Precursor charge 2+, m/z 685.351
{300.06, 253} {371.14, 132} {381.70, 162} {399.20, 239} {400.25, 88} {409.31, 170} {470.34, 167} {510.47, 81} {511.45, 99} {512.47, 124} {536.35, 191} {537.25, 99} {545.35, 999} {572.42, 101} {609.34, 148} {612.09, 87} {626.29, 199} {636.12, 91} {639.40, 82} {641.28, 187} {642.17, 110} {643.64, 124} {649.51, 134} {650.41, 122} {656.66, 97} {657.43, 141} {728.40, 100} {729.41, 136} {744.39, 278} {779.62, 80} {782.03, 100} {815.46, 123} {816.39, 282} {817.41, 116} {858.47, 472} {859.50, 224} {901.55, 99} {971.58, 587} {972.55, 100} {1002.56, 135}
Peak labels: 572.42 -> y5, 744.39 -> y7 +GS[Formyl], 858.47 -> y8 +N, 971.58 -> y9 +I, 300.06 -> b3 +SPD, 399.20 -> b4 +V, 626.29 -> b6 +IN, 609.34 -> b6-NH3, 371.14 -> a4, 400.25 -> b4 isotope, 859.50 -> y8 isotope, 972.55 -> y9 isotope
Assignment: SPDVINGS[Formyl]PISQK
Posterior probability: 80%
Alternative assignments: SPDVINGSPIS[Formyl]QK 5%; anything else 15%
Too few site-determining ions to place the modification firmly.
Protein: Complement factor H (CFH, P08603)
Species: Homo sapiens

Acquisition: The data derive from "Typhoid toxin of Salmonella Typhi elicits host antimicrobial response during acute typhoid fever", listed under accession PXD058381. The analysed material came from Homo sapiens. Plasma proteomics of human participants challenged with wild-type toxigenic or toxin-negative Salmonella Typhi, compared with uninfected baseline samples. The study asks which host proteins are released in response to typhoid toxin during bacteraemia. The protease here was trypsin. MS instrument: LTQ Orbitrap Elite | fragmentation: CID. MS2 resolution: low (0.5 m/z tolerance).